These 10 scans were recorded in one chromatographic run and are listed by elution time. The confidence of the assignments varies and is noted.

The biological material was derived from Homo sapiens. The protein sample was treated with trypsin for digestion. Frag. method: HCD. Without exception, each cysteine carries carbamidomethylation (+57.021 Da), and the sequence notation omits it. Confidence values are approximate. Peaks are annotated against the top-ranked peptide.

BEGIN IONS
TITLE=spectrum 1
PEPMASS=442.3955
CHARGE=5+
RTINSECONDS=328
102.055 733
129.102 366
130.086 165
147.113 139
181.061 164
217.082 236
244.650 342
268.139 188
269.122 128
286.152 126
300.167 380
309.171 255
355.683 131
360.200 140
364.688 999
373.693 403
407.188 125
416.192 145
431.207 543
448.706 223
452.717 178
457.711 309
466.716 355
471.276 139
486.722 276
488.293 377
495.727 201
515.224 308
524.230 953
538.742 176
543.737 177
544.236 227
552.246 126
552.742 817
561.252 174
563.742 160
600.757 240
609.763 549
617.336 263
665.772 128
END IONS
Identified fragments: y1 +K 147.11, y4 +GRQ 488.29, y4^2 244.65, y5 +E 617.34, y5^2 309.17, y6^2 +E 373.69, y7^2 +D 431.21, y8^2 +E 495.73, b2 +ER 286.15, b6^2 416.19, b7^2 +T 466.72, b8^2 +N[Deamidated] 524.23, b9^2 +G 552.74, b10^2 +N 609.76, y1-18 129.10, y1-17 130.09, y5-18^2 300.17, y6-18^2 364.69, y8-18^2 486.72, b2-18 268.14, b2-17 269.12, b6-18^2 407.19, b7-18^2 457.71, b8-18^2 515.22, b9-18^2 543.74, b10-18^2 600.76, b11-17^2 665.77, a1 102.06, int TN[Deamidated] 217.08, b9-18^2 iso1 544.24
Peptide call: ERMERETN[Deamidated]GNEDEEGRQK (prob. 65%); alternatively ERMERETNGN[Deamidated]EDEEGRQK (prob. 25%)
Positional isomers that this scan does not fully resolve.

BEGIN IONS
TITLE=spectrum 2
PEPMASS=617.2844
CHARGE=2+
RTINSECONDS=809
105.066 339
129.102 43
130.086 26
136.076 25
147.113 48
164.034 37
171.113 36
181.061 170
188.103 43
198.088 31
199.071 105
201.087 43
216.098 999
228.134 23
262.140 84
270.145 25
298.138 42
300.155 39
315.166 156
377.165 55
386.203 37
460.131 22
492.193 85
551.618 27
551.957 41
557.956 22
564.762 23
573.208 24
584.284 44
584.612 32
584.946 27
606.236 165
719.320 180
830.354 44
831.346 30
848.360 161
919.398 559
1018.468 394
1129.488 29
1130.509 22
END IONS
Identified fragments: y1 +K 147.11, y2 +D 262.14, y3 +D 377.17, y4 +D 492.19, y5 +N 606.24, y6 +L 719.32, y7 +E 848.36, y8 +A 919.40, y9 +V 1018.47, b2 +SQ 216.10, b3 +V 315.17, b4 +A 386.20, y1-18 129.10, y1-17 130.09, y7-18 830.35, y10-18^2 564.76, b2-18 198.09, b2-17 199.07, b3-17 298.14, a2 188.10, int VA 171.11, int AE 201.09, int QV 228.13, int VAE 300.16, int NDDD 460.13
Peptide call: SQVAELNDDDK (prob. 99%)
Monoisotopic mass: 1232.5521 Da
Mass error: +1.8 ppm
Order not shown by the fragments: S1-Q2

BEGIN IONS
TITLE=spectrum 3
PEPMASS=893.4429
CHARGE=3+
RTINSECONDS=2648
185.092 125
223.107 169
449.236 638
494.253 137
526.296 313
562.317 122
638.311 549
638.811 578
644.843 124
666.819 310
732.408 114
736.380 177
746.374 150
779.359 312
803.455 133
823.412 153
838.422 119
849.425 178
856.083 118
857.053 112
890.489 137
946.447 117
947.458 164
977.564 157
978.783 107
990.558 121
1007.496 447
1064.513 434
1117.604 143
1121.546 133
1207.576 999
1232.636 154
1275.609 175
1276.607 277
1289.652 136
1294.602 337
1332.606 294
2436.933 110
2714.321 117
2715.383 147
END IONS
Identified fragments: y5 449.24, y6 +I 562.32, y8 +SS 736.38, y9 +S 823.41, y11 +PS 1007.50, y12 +G 1064.51, y13 +G 1121.55, y15 +PG 1275.61, y15^2 638.31, y16^2 +G 666.82, b12 1232.64, y18-17^2 779.36, b10-18^2 494.25, a2 185.09, y15^2 iso1 638.81
Peptide call: DPPPRNAVASVQNGPGGGPSSSSIGSASK (prob. 90%)
Monoisotopic mass: 2677.3056 Da
Mass error: +0.5 ppm
Order not shown by the fragments: D1-Q12, P15-G16, P19-S20, G25-K29

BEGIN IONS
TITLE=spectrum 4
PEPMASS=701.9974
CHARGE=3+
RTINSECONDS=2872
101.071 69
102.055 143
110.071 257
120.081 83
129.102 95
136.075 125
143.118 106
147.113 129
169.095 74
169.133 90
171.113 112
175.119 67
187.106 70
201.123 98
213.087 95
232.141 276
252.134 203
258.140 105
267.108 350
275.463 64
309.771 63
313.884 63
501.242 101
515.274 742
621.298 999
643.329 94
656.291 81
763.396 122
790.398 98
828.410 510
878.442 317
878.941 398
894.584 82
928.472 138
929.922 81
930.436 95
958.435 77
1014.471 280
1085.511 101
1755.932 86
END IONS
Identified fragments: y1 +R 175.12, y2 +G 232.14, y4 +PW 515.27, y4^2 258.14, y5 +Q 643.33, y7 +GQ 828.41, y9 +GE 1014.47, y10 +A 1085.51, b2 +HE 267.11, b6 621.30, b10-18^2 501.24, int AV-28 143.12, int PA 169.10, int AV 171.11, imm(Q) 101.07, imm(E) 102.06, imm(H) 110.07
Peptide call: HEPSAVPATEAGEGQQPWGR (prob. 90%)
Monoisotopic mass: 2102.9770 Da
Mass error: -3.1 ppm
Order not shown by the fragments: H1-E2, P3-V6, P7-E10, G12-E13, G14-Q15, P17-W18

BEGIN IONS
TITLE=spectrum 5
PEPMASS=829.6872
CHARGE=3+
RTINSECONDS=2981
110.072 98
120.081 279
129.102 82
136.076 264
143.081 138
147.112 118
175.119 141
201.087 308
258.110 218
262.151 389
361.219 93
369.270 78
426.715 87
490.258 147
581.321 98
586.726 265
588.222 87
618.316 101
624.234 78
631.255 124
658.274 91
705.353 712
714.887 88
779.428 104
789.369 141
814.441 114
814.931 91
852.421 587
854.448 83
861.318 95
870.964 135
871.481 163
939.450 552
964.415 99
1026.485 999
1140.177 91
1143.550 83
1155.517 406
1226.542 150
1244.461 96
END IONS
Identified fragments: y1 +R 175.12, y2 +S 262.15, y3 +V 361.22, y4 +E 490.26, y5 +Q 618.32, y6 +S 705.35, y7 +F 852.42, y7^2 426.72, y8 +S 939.45, y9 +S 1026.49, y10 +E 1155.52, y11 +A 1226.54, b2 +AA 143.08, b3 +D 258.11, b6 +SQN[Deamidated] 588.22, b9 +SGE 861.32, b14-17 1244.46, int AE 201.09, imm(F) 120.08
Peptide call: AADSQN[Deamidated]SGEGNTGAAESSFSQEVSR (prob. 65%); alternatively AADSQ[Deamidated]NSGEGNTGAAESSFSQEVSR (prob. 30%)
Positional isomers that this scan does not fully resolve.

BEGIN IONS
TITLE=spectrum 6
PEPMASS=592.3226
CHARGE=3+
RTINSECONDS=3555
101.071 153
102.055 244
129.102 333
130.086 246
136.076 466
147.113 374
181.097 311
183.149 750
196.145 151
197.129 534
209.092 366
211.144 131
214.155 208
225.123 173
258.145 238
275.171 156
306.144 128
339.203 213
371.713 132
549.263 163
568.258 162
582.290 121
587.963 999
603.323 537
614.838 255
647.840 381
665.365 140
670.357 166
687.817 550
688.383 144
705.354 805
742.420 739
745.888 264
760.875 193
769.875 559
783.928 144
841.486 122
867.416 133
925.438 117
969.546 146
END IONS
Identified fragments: y1 +K 147.11, y6 742.42, y6^2 371.71, y7 +V 841.49, y9 +GA 969.55, y12^2 +STA 614.84, y15^2 +PIQ 783.93, b2 +[Gln->pyro-Glu]-QP 209.09, b3 +P 306.14, y1-18 129.10, y1-17 130.09, y2-18 258.15, y13-17^2 670.36, a2 181.10, int PIQ 339.20, imm(Q) 101.07, imm(E) 102.06
Peptide call: [Gln->pyro-Glu]-QPPIQSTAGAVPVRNEK (prob. 90%)
Monoisotopic mass: 1773.9373 Da
Mass error: +4.9 ppm
Order not shown by the fragments: Q1-P2, I4-Q5, S6-A8, G9-A10, P12-E16

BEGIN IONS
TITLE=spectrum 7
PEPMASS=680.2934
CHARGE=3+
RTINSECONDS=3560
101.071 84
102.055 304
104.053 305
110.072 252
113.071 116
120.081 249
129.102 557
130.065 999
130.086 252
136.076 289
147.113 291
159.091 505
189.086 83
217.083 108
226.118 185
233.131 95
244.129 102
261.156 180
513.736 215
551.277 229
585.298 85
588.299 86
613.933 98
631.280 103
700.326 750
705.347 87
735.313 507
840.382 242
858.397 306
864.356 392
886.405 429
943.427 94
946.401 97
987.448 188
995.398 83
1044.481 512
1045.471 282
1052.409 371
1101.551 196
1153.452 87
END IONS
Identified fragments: y1 +K 147.11, y2 +N 261.16, y6 735.31, y7 +E 864.36, y8 +M 995.40, y9 +G 1052.41, y10 +T 1153.45, b5 585.30, b6 +D 700.33, b7 +W 886.41, b8 +T 987.45, b9 +G 1044.48, y1-18 129.10, y1-17 130.09, y2-17 244.13, b9-18^2 513.74, int ES-28 189.09, int ES 217.08, imm(E) 102.06, imm(M) 104.05, imm(W) 159.09
Peptide call: RLAEDDWTGMESEEENK (prob. 99%)
Monoisotopic mass: 2037.8586 Da
Mass error: -0.1 ppm
Order not shown by the fragments: R1-D5, S12-E15

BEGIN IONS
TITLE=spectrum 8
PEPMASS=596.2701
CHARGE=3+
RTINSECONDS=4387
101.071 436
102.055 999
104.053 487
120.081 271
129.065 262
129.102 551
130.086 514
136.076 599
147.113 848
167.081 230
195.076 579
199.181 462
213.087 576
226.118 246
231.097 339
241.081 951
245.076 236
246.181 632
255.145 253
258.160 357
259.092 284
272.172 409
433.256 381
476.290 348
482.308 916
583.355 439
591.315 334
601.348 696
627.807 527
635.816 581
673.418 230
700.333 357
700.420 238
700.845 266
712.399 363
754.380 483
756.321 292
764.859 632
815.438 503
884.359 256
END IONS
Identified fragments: y1 +K 147.11, y2 +V 246.18, y4 +MV 476.29, y5 +D 591.32, y6 +Y 754.38, y10^2 635.82, y11^2 +E 700.33, y12^2 +E 764.86, b2 +EE 259.09, y1-18 129.10, y1-17 130.09, b2-18 241.08, b6-18 756.32, a1 102.06, a2 231.10, imm(Q) 101.07, imm(M) 104.05, imm(Y) 136.08
Peptide call: EEEETRQMYDMVVK (prob. 99%)
Monoisotopic mass: 1785.7913 Da
Mass error: -1.6 ppm
Order not shown by the fragments: T5-M8, M11-V12

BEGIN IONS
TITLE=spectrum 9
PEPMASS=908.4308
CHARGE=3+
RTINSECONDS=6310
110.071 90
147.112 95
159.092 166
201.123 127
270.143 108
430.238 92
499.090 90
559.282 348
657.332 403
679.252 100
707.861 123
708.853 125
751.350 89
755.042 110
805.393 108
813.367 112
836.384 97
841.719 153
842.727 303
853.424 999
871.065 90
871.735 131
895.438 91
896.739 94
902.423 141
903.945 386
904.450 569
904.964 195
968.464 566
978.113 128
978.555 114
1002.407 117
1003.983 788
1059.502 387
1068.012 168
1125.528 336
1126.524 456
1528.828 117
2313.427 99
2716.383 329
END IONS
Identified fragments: y4 430.24, y5 +E 559.28, y11^2 657.33, y12^2 +T 707.86, y15^2 +PGH 853.42, y16^2 +T 903.95, y17^2 +E 968.46, y18^2 +A 1003.98, y19^2 +Q 1068.01, y20^2 +D 1125.53, y22^3 +SW 841.72, b2 +LS 201.12, y16-17^2 895.44, y19-17^2 1059.50, b3-18 270.14, parent-18^3 902.42, imm(H) 110.07, imm(W) 159.09, y16^2 iso1 904.45
Peptide call: LSSWDQAETPGHTPSLRWDETPGR (prob. 90%)
Monoisotopic mass: 2722.2736 Da
Mass error: -1.1 ppm
Order not shown by the fragments: L1-S2, S3-W4, P10-H12, P14-D19, T21-R24

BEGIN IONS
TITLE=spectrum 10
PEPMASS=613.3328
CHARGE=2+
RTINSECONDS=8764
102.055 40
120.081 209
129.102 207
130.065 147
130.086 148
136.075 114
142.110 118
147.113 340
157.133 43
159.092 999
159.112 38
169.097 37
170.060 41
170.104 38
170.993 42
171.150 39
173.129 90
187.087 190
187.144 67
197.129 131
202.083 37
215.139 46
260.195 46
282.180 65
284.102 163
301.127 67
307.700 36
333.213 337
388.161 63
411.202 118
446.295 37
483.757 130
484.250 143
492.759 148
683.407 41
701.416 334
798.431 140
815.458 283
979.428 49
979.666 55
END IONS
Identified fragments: y1 +K 147.11, y3 +SV 333.21, y4 +I 446.30, y6^2 +PA 307.70, y7 +S 701.42, y8 +N 815.46, b3 +[Gln->pyro-Glu]-QIW 411.20, y1-18 129.10, y1-17 130.09, y7-18 683.41, y8-17 798.43, y9-17^2 492.76, a2 197.13, int PA 169.10, int NS 202.08, int PAI 282.18, int WN 301.13, int WNS 388.16, imm(W) 159.09
Peptide call: [Gln->pyro-Glu]-QIWNSPAISVK (prob. 99%)
Monoisotopic mass: 1224.6503 Da
Mass error: +0.6 ppm
Order not shown by the fragments: Q1-W3, P6-A7, S9-V10